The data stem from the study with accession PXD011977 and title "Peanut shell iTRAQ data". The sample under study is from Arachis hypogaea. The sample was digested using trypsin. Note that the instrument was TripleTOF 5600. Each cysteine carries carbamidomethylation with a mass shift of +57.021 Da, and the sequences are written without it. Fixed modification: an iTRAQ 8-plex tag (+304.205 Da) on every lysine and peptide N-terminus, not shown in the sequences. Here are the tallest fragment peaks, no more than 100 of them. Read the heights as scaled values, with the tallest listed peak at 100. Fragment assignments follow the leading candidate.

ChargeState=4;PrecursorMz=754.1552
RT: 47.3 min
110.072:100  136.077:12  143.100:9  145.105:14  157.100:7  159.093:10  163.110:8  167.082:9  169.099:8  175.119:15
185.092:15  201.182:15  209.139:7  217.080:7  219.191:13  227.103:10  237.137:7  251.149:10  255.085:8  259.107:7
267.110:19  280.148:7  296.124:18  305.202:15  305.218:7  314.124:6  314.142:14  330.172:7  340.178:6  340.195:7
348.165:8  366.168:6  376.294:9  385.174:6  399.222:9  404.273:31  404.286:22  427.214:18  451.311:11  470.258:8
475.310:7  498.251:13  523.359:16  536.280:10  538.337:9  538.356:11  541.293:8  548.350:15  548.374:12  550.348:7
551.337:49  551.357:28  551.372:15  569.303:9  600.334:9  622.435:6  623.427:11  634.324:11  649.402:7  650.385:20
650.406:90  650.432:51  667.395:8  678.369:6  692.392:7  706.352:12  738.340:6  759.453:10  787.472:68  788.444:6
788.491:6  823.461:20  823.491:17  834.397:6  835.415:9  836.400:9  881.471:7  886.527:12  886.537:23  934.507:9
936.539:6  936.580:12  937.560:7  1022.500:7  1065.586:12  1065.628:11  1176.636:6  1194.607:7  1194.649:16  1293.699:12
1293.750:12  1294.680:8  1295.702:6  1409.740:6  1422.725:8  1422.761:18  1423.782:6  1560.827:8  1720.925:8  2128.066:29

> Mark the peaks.
m/z 110.07: Imm-H
m/z 175.12: y1
m/z 399.22: int. EIGV
m/z 404.29: b1
m/z 427.21: int. PSEI
m/z 498.25: int. PSEIA
m/z 523.36: a2
m/z 538.34: y4
m/z 551.36: b2
m/z 600.33: b8(2+)
m/z 622.44: a3
m/z 650.41: b3
m/z 667.40: y5
m/z 692.39: b10(2+)
m/z 787.47: b4
m/z 823.49: y7
m/z 886.54: b5
m/z 936.58: y8
m/z 1065.59: y9
m/z 1176.64: y10-18
m/z 1194.65: y10
m/z 1293.70: y11
m/z 1422.76: y12
m/z 1720.93: b13
m/z 2128.07: y19

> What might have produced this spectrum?
1) VFVHVPSEIAAHEVEEIGVEHLLR	0.99

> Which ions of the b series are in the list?
b1, b2, b3, b4, b5, b8, b10 and b13.

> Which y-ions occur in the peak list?
y1, y4, y5, y7, y8, y9, y10, y11, y12 and y19.

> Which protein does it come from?
MPN domain-containing protein (Ahy_A07g031978, A0A445C5K9), residues 225 to 248; it is shared, with other genes numbering 3.